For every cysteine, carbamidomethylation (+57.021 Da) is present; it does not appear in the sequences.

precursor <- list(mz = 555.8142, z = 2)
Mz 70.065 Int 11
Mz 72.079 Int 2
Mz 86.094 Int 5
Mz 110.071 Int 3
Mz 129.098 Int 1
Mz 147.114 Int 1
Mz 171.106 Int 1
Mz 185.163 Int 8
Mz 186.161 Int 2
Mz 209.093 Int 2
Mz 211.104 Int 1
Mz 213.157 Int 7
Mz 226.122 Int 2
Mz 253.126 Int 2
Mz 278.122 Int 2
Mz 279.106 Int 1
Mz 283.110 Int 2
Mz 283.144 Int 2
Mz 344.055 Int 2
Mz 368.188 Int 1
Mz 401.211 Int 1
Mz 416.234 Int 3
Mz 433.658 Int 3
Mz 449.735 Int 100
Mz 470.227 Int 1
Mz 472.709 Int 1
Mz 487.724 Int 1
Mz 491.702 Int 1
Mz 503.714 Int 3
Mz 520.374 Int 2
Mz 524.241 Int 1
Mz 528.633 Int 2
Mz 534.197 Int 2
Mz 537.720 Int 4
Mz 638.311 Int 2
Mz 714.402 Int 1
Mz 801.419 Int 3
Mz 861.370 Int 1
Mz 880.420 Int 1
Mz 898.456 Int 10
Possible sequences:
1. LVPPTEAAANK | 0.75
Peak assignments:
70.065 → Imm-P
72.079 → Imm-V
86.094 → Imm-L/I
147.114 → y1
185.163 → a2
213.157 → b2
401.211 → y8++
449.735 → y9++
470.227 → int(PTEAA)
801.419 → y8
898.456 → y9

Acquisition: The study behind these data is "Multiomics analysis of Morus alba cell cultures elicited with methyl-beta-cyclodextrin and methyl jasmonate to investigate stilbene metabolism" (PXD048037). Material from Morus alba was analysed. The sample: material: suspension culture cells; extract: total protein, phenol extraction, tryptic digest. The sample was digested using trypsin. Fragmentation by CID; spectra measured on 6550 iFunnel Q-TOF LC/MS.